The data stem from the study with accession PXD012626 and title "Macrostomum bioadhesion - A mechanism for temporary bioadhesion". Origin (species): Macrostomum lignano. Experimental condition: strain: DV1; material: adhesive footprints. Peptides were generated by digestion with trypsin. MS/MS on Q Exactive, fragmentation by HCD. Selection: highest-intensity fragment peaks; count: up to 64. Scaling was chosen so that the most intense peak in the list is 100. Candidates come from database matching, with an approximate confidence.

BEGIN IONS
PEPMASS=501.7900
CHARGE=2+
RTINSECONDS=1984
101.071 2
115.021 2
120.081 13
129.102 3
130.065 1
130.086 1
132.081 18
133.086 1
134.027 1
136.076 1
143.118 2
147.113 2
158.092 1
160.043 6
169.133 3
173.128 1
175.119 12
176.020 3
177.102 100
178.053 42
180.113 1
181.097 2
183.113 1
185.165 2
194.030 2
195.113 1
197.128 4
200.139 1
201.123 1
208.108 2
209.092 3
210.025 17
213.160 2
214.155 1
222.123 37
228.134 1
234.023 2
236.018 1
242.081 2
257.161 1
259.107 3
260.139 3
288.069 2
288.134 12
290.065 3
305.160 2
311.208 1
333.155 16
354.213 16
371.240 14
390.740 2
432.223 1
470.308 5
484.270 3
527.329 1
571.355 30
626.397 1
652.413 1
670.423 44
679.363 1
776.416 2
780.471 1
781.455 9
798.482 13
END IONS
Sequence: [+57.0215]-FQVTVPVR
Estimated confidence: good, 85%
Other contenders: anything else (speculative, 15%)
Elemental formula: C46H75N13O12
Monoisotopic mass: 1001.5658 Da
Precursor mass error: -0.4 ppm
Backbone bonds with an ion: 6 of 7
Protein: SHSP domain-containing protein (BOX15_Mlig011207g2, A0A267EKQ7)
Organism: Macrostomum lignano
Observed mass: 1001.565 Da
Order taken from the database: P6-V7
Assigned peaks:
immonium Q	101.07
immonium F	120.08
y1-NH3	158.09
internal-VP-CO	169.13
internal-VT-CO	173.13
y1	175.12
a1	177.10
internal-VT-H2O	183.11
internal-VP	197.13
internal-QV-CO	200.14
internal-VT	201.12
internal-QV	228.13
y2-NH3	257.16
a2	305.16
b2	333.16
y3-NH3	354.21
y3	371.24
y7-H2O^2+	390.74
b3	432.22
y4	470.31
y5	571.36
y6-H2O	652.41
y6	670.42
y7-H2O	780.47
y7-NH3	781.46
y7	798.48